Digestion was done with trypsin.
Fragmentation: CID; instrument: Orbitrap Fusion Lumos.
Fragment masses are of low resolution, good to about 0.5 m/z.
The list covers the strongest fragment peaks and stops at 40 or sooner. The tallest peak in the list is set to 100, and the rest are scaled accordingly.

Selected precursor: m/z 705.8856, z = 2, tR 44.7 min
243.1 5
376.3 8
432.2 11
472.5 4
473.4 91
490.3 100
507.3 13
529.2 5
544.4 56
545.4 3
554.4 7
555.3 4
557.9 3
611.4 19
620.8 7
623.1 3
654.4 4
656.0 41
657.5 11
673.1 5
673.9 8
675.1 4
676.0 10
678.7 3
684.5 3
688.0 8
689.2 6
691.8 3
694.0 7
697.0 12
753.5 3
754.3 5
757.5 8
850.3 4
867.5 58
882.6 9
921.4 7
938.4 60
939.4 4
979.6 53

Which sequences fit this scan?
- [+42.0106]-M[+15.9949]NQPPQIAPK[+229.1629] (0.99)

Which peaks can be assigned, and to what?
376.3 -> y1 +K[+229.1629], 473.4 -> y2 +P, 544.4 -> y3 +A, 657.5 -> y4 +I, 882.6 -> y6 +PQ, 979.6 -> y7 +P, 490.3 -> y7++, 554.4 -> y8++ +Q, 611.4 -> y9++ +N, 432.2 -> b3 +[+42.0106]-M[+15.9949]NQ, 529.2 -> b4 +P, 754.3 -> b6 +PQ, 867.5 -> b7 +I, 938.4 -> b8 +A, 850.3 -> b7-NH3, 921.4 -> b8-NH3, 697.0 -> parent-H2O++, 545.4 -> y3 M+1, 939.4 -> b8 M+1

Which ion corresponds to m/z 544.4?
That's y3 at m/z 544.4, in other words the last 3 residues (APK), charge 1+.

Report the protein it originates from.
Eukaryotic translation initiation factor 4 gamma 1 (EIF4G1, Q04637), residues 165 to 174.

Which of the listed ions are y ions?
y1, y2, y3, y4, y6, y7, y8 and y9.

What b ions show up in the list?
b3, b4, b6, b7 and b8.